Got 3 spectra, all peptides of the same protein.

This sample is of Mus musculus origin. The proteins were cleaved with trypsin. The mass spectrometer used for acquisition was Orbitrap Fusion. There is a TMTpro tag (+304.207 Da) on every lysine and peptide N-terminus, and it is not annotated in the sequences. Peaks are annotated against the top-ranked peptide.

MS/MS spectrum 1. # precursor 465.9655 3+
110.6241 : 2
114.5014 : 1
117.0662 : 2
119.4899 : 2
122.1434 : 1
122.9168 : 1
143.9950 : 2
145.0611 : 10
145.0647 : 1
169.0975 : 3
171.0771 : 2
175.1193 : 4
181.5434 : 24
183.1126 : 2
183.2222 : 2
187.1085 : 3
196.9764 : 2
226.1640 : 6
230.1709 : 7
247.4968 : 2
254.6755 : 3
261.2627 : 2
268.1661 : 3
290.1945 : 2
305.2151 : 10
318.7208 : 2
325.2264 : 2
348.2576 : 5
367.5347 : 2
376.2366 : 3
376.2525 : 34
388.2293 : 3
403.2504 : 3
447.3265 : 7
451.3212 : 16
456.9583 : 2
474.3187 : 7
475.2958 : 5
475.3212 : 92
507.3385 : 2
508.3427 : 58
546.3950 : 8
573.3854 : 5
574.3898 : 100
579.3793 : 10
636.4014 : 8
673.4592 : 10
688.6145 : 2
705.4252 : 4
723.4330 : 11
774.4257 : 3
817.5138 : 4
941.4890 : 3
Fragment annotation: 451.3212 [y1], 226.1640 [y1^2+], 508.3427 [y2], 254.6755 [y2^2+], 579.3793 [y3], 290.1945 [y3^2+], 636.4014 [y4], 723.4330 [y5], 376.2525 [b1], 475.3212 [b2], 574.3898 [b3], 673.4592 [b4], 817.5138 [b6], 705.4252 [y5-18], 348.2576 [a1], 447.3265 [a2], 546.3950 [a3], 117.0662 [int(SG-28)], 145.0611 [int(SG)], 169.0975 [int(VS-18)], 187.1085 [int(VS)], 305.2151 [whole tag]
Suggested sequence: AVVVSGAGK
ID confidence: very high, 99%
Alternatives: none in contention

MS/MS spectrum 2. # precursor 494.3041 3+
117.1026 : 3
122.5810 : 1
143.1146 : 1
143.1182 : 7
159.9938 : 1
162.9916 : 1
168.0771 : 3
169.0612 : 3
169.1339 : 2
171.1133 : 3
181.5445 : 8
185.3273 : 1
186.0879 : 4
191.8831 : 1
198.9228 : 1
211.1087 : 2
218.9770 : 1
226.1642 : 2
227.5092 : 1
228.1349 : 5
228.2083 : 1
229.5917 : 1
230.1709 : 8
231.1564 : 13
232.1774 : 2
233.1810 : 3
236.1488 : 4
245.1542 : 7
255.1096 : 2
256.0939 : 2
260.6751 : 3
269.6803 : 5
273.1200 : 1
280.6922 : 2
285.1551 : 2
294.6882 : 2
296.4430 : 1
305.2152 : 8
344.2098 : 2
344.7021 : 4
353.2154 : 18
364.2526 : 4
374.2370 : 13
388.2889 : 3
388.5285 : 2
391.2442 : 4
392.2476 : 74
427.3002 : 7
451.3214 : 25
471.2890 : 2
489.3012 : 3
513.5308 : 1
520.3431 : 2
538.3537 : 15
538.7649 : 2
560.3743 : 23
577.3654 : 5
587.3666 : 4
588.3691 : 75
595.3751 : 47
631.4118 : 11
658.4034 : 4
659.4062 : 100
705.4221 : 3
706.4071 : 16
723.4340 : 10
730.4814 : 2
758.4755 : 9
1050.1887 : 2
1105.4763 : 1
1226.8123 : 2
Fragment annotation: 451.3214 [y1], 226.1642 [y1^2+], 538.3537 [y2], 269.6803 [y2^2+], 595.3751 [y3], 723.4340 [y4], 392.2476 [b1], 489.3012 [b2], 588.3691 [b3], 659.4062 [b4], 758.4755 [b5], 520.3431 [y2-18], 260.6751 [y2-18^2+], 577.3654 [y3-18], 705.4221 [y4-18], 706.4071 [y4-17], 353.2154 [y4-18^2+], 471.2890 [b2-18], 364.2526 [a1], 560.3743 [a3], 631.4118 [a4], 730.4814 [a5], 143.1182 [int(VA-28)], 171.1133 [int(VA)], 186.0879 [int(QG)], 228.1349 [int(VQ)], 255.1096 [int(QGS-18)], 273.1200 [int(QGS)], 285.1551 [int(VQG)], 305.2152 [whole tag]
Suggested sequence: SPVAVQGSK
ID confidence: very high, 99%
Alternatives: none in contention

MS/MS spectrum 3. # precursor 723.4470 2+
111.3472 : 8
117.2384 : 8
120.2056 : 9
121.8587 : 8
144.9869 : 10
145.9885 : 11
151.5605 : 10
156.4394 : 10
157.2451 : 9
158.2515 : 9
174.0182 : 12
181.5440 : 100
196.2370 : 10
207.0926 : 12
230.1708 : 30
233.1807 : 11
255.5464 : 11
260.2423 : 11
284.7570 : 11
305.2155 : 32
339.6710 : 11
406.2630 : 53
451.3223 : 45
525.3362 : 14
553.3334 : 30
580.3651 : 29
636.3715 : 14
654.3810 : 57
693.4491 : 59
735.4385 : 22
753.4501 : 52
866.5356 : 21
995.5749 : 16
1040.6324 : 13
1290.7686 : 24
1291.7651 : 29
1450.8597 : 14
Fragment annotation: 451.3223 [y1], 580.3651 [y2], 693.4491 [y3], 1040.6324 [y6], 406.2630 [b1], 553.3334 [b2], 654.3810 [b3], 753.4501 [b4], 866.5356 [b5], 995.5749 [b6], 636.3715 [b3-18], 735.4385 [b4-18], 525.3362 [a2], 305.2155 [whole tag]
Suggested sequence: TFTVIEK
ID confidence: very high, 99%
Alternatives: none in contention

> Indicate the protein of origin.
Delta(3,5)-Delta(2,4)-dienoyl-CoA isomerase, mitochondrial (Ech1, O35459).

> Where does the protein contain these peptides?
AVVVSGAGK (103-111), TFTVIEK (151-157), SPVAVQGSK (267-275).

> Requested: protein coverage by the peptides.
The peptides cover 25 of the 327 residues, i.e. 8%.